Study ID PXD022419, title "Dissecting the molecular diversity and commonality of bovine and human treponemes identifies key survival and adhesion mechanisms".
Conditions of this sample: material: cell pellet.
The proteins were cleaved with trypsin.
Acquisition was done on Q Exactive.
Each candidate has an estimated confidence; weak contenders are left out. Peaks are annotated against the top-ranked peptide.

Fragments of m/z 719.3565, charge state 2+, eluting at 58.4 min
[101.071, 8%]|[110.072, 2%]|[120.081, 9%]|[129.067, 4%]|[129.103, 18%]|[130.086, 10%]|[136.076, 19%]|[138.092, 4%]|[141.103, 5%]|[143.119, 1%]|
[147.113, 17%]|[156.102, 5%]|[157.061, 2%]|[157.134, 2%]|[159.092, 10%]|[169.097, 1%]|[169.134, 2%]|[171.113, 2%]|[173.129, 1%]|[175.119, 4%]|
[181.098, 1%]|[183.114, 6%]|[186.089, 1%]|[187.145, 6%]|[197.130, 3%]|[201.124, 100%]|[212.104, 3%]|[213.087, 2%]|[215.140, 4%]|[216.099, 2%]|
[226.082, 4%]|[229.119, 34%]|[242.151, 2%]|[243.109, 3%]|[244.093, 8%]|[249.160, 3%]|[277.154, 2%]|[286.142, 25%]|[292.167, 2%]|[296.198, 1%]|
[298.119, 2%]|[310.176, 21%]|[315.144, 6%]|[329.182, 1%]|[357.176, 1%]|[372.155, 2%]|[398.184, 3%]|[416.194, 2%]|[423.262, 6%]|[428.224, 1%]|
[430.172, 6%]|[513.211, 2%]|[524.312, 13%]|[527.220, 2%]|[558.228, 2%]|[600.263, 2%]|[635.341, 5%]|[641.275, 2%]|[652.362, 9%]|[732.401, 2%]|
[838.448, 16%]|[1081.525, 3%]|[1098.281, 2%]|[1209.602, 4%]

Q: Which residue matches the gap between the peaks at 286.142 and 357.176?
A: The gap is 71.034, which matches alanine (A), residue mass 71.037.

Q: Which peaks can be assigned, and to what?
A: 147.113 -> y1 | 310.176 -> y2 | 423.262 -> y3 | 524.312 -> y4 | 652.362 -> y5 | 838.448 -> y6 | 1081.525 -> y8 | 1209.602 -> y10 | 229.119 -> b2 | 286.142 -> b3 | 357.176 -> b4 | 600.263 -> b6 | 129.103 -> y1-18 | 130.086 -> y1-17 | 292.167 -> y2-18 | 635.341 -> y5-17 | 201.124 -> a2 | 329.182 -> a4 | 129.067 -> internal-GA | 143.119 -> internal-LG-28 | 171.113 -> internal-LG | 186.089 -> internal-AN | 187.145 -> internal-TL-28 | 197.130 -> internal-TL-18 | 215.140 -> internal-TL | 216.099 -> internal-NE-28 | 226.082 -> internal-NE-18 | 242.151 -> internal-LGA | 243.109 -> internal-GAN | 244.093 -> internal-NE | 249.160 -> internal-LY-28 | 277.154 -> internal-LY | 315.144 -> internal-WQ | 372.155 -> internal-GANE | 398.184 -> internal-WQT-18 | 416.194 -> internal-WQT | 430.172 -> internal-NEW | 558.228 -> internal-NEWQ | 101.071 -> Q immonium | 136.076 -> Y immonium | 159.092 -> W immonium

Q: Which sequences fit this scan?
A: DLGANEWQTLYK, 99%

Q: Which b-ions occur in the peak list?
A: b2, b3, b4 and b6.